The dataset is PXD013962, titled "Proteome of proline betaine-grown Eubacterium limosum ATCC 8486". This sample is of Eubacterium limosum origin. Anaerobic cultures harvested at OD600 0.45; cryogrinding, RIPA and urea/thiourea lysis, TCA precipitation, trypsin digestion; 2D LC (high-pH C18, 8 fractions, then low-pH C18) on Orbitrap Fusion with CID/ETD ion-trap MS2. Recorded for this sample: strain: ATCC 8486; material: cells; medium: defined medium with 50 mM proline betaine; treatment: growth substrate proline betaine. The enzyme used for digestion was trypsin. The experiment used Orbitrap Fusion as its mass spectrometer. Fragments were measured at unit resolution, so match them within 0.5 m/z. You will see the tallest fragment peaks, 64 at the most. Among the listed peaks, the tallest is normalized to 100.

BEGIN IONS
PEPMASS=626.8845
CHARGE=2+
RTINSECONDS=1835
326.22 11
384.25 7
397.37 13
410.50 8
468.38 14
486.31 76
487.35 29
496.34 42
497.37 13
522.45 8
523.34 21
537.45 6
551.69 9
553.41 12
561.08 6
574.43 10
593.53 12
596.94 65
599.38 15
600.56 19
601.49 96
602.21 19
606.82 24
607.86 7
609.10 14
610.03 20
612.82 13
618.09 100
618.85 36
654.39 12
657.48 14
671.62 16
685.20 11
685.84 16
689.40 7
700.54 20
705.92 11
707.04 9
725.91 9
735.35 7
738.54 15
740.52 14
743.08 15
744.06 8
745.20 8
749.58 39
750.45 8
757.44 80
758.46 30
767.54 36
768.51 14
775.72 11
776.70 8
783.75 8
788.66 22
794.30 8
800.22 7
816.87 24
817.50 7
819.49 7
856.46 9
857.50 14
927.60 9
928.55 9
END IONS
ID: VLLAVGTIPVDR
Conf.: very strong
Other contenders: n/a
Calculated monoisotopic mass: 1251.7551 Da | Bond coverage: 6 of 11 | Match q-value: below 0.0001 | Precursor neutral mass: 1251.754 Da | Stretches of unproven order: V1-L3, P9-R12
Interpreted peaks:
b3	326.22
b4	397.37
a5	468.38
y4	486.31
y4+i	487.35
b5	496.34
b5+i	497.37
b6	553.41
y5	599.38
prec-H2O^2	618.09
b7	654.39
y6	700.54
b8-H2O	749.58
b8-H2O+i	750.45
y7	757.44
y7+i	758.46
b8	767.54
b8+i	768.51
y8	856.46
y9	927.60